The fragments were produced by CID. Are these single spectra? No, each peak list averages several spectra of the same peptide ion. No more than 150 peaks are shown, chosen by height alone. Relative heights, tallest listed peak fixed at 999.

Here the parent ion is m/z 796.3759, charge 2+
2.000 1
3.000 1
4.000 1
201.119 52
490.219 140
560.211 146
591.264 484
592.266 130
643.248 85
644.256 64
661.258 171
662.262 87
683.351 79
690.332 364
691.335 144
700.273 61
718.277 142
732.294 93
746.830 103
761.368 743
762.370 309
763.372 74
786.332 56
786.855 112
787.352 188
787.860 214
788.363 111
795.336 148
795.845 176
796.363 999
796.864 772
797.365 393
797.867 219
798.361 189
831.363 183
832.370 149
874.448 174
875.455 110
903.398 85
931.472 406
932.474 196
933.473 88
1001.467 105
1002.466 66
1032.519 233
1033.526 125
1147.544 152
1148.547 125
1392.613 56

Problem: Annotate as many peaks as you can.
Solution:
201.119	b2
490.219	y4
560.211	b5
591.264	y5
592.266	y5 isotope
643.248	b6-H2O
644.256	b6-H2O isotope
661.258	b6
662.262	b6 isotope
690.332	y6
691.335	y6 isotope
700.273	b7-H2O
718.277	b7
746.830	y14++
761.368	y7
762.370	y7 isotope
763.372	y7 2nd isotope
787.352	parent-H2O++
787.860	parent-H2O++ isotope
788.363	parent-H2O++ 2nd isotope
796.363	parent++
796.864	parent++ isotope
797.365	parent++ 2nd isotope
797.867	parent++ 3rd isotope
831.363	b8
832.370	b8 isotope
874.448	y8
875.455	y8 isotope
931.472	y9
932.474	y9 isotope
933.473	y9 2nd isotope
1001.467	b10
1002.466	b10 isotope
1032.519	y10
1033.526	y10 isotope
1147.544	y11
1148.547	y11 isotope

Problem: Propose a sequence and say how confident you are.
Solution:
1. VTDEDTGLAVTDAER (confidence 99%)

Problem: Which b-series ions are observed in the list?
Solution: b2, b5, b6, b7, b8 and b10.

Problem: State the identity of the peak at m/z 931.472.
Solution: The annotation at m/z 931.472 is y9, which stands for the last 9 residues (GLAVTDAER), charge 1+.

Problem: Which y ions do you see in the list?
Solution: y4, y5, y6, y7, y8, y9, y10, y11 and y14.